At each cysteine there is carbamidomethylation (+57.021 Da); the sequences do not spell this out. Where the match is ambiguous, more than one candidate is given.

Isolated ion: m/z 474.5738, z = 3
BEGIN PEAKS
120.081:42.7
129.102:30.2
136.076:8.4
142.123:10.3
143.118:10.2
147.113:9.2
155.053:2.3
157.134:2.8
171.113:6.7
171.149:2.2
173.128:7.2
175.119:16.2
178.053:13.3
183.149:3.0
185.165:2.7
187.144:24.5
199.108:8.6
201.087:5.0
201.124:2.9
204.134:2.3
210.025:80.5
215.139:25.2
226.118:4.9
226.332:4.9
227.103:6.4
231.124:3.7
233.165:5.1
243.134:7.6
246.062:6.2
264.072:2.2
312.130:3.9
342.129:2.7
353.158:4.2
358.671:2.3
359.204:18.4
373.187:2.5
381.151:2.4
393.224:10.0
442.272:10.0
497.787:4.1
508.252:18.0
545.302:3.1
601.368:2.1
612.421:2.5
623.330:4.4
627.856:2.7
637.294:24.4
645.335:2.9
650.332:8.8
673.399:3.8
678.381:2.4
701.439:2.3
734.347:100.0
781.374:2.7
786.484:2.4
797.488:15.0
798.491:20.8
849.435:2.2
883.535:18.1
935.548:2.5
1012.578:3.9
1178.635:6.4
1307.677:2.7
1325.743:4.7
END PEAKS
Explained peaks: 147.113 (y1) | 650.332 (y5) | 781.374 (y6) | 129.102 (y1-H2O) | 623.330 (b5-H2O) | 233.165 (a2) | 120.081 (Imm-F)
Putative IDs:
* FLDKHMPQFMK | 90%
Theoretical neutral mass: 1420.6995 Da | Intensity explained: 15% | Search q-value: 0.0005 | Source protein: Oligoribonuclease, mitochondrial (Rexo2, Q5U1X1) | Position in protein: 150-160 | Neutral mass: 1420.700 Da | Order taken from the database: F1-H5, P7-M10
Probably co-isolated: LTPEDFAR (2+), giving 175.119 (y1) | 215.139 (b2) | 393.224 (y3) | 508.252 (y4) | 637.294 (y5) | 734.347 (y6)

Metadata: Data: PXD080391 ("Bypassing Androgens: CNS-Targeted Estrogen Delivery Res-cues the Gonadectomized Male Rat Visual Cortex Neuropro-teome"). The sample was sourced from Rattus norvegicus. Recorded for this sample: strain: Brown Norway; material: visual cortex; treatment: orchiectomy. Cleavage enzyme: trypsin. The peptides were measured on Orbitrap Exploris 480.